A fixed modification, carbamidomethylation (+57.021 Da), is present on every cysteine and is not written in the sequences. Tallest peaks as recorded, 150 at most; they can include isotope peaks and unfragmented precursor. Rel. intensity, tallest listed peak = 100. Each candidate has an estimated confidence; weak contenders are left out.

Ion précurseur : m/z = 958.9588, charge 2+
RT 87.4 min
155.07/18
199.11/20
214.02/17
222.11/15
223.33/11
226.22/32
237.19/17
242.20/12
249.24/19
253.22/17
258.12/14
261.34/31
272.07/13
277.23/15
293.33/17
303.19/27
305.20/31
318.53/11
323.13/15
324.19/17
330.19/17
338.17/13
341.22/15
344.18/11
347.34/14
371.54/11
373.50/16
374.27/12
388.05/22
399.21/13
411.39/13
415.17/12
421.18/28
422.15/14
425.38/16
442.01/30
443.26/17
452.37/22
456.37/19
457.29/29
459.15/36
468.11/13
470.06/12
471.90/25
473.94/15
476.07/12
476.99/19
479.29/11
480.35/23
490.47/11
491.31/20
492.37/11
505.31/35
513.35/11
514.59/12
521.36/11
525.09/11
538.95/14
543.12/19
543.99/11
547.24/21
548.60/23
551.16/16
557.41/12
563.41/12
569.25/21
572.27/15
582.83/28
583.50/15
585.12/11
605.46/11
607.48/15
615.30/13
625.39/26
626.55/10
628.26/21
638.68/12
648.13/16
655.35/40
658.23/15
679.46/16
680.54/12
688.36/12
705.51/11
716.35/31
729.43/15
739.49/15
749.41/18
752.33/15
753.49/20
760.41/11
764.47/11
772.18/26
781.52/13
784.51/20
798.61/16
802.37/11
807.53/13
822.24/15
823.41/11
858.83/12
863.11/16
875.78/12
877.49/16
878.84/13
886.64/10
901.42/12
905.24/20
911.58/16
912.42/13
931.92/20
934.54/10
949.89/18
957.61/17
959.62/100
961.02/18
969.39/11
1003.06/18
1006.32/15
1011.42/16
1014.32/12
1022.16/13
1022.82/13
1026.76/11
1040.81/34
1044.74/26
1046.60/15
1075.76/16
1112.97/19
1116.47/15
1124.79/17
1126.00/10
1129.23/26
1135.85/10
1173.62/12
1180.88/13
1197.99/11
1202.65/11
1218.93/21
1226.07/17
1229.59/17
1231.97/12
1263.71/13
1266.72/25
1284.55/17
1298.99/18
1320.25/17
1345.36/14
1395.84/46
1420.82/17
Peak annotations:
ion	m/z
y13	1395.84
y10	1040.81
y12	1266.72
y4	452.37
y9 2+	456.37
prec-H2O 2+	949.89
b8	877.49
y9	911.58
b4-H2O	341.22
y7	739.49
b3	258.12
y6	638.68
b7	764.47
Top candidate: AGETYELLEDGTSVGTFK, probability 90%
Molecular formula: C84H129N19O32 | Theoretical neutral mass: 1915.9051 Da | Mass error: -1.1 ppm | Share of listed intensity explained: 10% | Cleavages seen: 9 of 17 | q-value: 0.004 | From protein: Bacterial Ig domain-containing protein (DR_2528, Q9RRG4) | Residues whose order the peaks leave open: A1-E3, T4-Y5, D10-G11, S13-V14, G15-K18

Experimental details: Digested with trypsin. Dissociation method: HCD. Fragments were measured at unit resolution, so match them within 0.5 m/z.